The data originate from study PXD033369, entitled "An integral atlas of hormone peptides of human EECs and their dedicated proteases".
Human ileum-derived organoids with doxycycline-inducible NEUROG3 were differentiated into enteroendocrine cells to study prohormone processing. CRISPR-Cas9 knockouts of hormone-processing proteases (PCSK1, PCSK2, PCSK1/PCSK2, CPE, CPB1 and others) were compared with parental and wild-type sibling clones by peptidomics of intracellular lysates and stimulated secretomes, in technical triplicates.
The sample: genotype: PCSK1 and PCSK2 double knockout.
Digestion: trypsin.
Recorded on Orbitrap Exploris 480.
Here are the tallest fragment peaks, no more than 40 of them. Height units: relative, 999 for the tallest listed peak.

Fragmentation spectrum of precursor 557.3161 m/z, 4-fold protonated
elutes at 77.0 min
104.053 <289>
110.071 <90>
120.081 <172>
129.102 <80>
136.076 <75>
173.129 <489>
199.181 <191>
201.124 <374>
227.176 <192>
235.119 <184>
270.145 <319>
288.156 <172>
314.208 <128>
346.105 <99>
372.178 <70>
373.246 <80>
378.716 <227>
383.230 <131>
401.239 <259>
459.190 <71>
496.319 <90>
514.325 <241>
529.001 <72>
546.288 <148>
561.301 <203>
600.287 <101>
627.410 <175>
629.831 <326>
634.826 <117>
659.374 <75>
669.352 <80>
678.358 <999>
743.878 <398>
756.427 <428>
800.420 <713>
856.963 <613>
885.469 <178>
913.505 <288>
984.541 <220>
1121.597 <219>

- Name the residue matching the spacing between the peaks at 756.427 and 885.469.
  The gap comes to 129.042. The residue that fits is glutamate (E), residue mass 129.043.

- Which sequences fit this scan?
  LSSLIILMPHHVEPLERLE
P(correct): 99%

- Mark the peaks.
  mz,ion
104.05,M immonium
110.07,H immonium
173.13,a2
199.18,internal-LI-CO
201.12,b2
227.18,internal-LI
235.12,internal-PH
270.15,b3-H2O
288.16,b3
314.21,internal-SLI
372.18,internal-PHH
373.25,a4
378.72,y6^2
383.23,b4-H2O
401.24,b4
496.32,b5-H2O
514.33,b5
546.29,y4
561.30,y9^2
600.29,internal-PHHVE
627.41,b6
629.83,y10^2
659.37,y5
669.35,y11-H2O^2
678.36,y11^2
743.88,y12^2
756.43,y6
800.42,y13^2
856.96,y14^2
885.47,y7
913.51,y15^2
984.54,y8
1121.60,y9